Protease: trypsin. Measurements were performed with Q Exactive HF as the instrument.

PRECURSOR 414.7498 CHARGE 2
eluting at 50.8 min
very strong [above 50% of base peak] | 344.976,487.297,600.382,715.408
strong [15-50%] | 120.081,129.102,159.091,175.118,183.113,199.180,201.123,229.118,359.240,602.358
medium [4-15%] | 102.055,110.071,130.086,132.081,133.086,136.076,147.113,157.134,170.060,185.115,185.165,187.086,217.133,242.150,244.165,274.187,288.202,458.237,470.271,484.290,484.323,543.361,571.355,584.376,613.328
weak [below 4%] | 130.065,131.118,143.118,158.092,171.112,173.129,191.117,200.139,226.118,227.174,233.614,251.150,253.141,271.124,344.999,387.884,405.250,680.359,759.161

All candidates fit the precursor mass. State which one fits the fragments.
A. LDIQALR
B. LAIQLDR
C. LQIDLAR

A = LDIQALR. Per candidate, the matched b and y ions number 7 for A, 2 for B and 4 for C.

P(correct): 99%
Peaks accounted for:
158.092,y(1)-NH3
175.118,y(1)
201.123,a(2)
229.118,b(2)
288.202,y(2)
359.240,y(3)
470.271,y(4)-NH3
487.297,y(4)
600.382,y(5)
715.408,y(6)